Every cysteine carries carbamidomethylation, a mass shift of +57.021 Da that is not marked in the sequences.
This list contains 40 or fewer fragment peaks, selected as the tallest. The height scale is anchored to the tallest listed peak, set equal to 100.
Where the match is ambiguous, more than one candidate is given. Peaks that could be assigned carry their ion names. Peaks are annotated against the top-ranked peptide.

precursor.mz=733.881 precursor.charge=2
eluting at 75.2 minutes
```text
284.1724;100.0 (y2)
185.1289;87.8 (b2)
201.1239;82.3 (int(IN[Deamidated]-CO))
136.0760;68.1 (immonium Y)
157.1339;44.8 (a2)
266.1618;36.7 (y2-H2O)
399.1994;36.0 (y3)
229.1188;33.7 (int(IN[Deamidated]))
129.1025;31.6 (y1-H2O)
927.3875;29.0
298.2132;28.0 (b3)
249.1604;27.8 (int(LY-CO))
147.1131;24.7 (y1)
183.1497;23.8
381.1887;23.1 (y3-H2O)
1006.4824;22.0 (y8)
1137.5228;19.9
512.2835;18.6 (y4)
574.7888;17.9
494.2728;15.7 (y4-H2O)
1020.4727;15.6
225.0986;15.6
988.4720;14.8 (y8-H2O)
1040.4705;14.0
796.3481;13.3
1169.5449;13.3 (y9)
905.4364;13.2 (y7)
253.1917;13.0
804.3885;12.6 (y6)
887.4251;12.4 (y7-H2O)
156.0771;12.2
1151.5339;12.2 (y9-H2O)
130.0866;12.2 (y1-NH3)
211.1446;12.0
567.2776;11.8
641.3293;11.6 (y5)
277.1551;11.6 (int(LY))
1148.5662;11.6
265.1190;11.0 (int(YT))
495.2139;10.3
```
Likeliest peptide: LALYTTYEIN[Deamidated]HK (high)
Molecular formula: C68H103N15O21 | Monoisotopic mass: 1465.7453 Da | Share of listed intensity explained: 79% | Backbone bonds with an ion: 10 of 11 | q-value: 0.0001 | Observed mass: 1465.747 Da | Stretches of unproven order: L1-A2

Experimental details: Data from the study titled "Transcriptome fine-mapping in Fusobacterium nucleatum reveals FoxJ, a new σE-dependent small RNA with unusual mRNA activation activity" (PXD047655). The sample analysed here came from Fusobacterium nucleatum subsp. nucleatum ATCC 23726. Experimental condition: strain: ATCC 23726; material: cells; genome: NZ_CP028109.1. Proteins were proteolysed with trypsin. Run on Orbitrap Fusion, fragmented with HCD.